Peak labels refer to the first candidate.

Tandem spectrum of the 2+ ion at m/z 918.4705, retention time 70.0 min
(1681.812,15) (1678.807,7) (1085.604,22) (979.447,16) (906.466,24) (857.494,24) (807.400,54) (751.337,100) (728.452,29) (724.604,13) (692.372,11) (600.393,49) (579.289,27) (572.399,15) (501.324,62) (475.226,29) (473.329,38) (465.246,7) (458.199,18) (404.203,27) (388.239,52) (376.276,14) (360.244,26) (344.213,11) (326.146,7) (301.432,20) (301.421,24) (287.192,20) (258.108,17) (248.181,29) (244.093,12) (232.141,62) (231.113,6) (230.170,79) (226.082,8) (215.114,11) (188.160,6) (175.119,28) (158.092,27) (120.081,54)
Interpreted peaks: 175.119 [y1 +R] | 232.141 [y2 +G] | 475.226 [y4 +NE] | 751.337 [y6 +FE] | 979.447 [y8 +LD] | 287.192 [b1 +(+229.16)-G] | 388.239 [b2 +T] | 501.324 [b3 +L] | 600.393 [b4 +V] | 728.452 [b5 +Q] | 857.494 [b6 +E] | 1085.604 [b8 +LD] | 158.092 [y1-NH3] | 215.114 [y2-NH3] | 458.199 [y4-NH3] | 360.244 [a2] | 473.329 [a3] | 572.399 [a4] | 226.082 [internal EN-H2O] | 244.093 [internal EN] | 258.108 [internal QE] | 120.081 [imm F] | 230.170 [cleaved tag]
Possible sequences:
1. (+229.16)-GTLVQELDFENEGR (confidence 0.99)
Formula: C76[13C]4H127N20[15N]O28
Monoisotopic mass: 1834.9264 Da
Error: +0.0 ppm
Matched intensity: 73%
Bond coverage: 10 of 13
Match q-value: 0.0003
Species: Mus musculus
Order not fixed by the main ion series: L7-D8, F9-E10, N11-E12

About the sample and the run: The sample derives from Mus musculus. Hippocampus extracted with RIPA; insoluble pellet in 8 M urea/2% SDS, in-gel digestion, TMT labeling, basic pH RP-HPLC into 80 fractions, 2.5 h C18 nanoLC gradient, Q Exactive HF data-dependent MS/MS. Recorded for this sample: run type: fraction series; material: hippocampus; time: 12 months of age; extract: RIPA-insoluble fraction (8 M urea, 2% SDS); tmt mix: wild type and N40K transgenic; fraction: 32. Proteins were cut into peptides with trypsin. Measured on Q Exactive HF (HCD).